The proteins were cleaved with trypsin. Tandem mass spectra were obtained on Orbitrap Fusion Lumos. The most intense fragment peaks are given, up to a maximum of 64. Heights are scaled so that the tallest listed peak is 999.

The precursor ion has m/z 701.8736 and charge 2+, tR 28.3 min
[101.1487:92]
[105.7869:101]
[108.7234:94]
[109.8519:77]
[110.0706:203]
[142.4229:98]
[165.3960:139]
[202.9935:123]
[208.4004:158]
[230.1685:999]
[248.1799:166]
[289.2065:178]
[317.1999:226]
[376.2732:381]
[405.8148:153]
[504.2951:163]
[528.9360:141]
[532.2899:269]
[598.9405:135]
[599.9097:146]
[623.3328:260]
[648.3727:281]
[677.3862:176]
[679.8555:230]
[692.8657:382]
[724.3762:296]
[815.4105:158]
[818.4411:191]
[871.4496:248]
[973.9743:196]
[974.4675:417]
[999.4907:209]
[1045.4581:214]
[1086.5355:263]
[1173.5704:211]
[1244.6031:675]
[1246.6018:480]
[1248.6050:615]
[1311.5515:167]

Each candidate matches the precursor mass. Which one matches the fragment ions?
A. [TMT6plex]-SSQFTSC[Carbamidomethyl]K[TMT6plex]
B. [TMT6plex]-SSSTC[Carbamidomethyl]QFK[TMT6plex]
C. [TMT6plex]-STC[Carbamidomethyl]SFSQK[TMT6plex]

Answer: A
The counts of b and y ions that match are 7 for A, 3 for B and 3 for C.

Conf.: high
Ion assignments:
m/z 376.2732: y1 +K[TMT6plex]
m/z 623.3328: y3 +SC[Carbamidomethyl]
m/z 724.3762: y4 +T
m/z 871.4496: y5 +F
m/z 1086.5355: y7 +SQ
m/z 317.1999: b1 +[TMT6plex]-S
m/z 532.2899: b3 +SQ
m/z 289.2065: a1
m/z 504.2951: a3
m/z 692.8657: precursor-H2O²⁺
m/z 230.1685: whole tag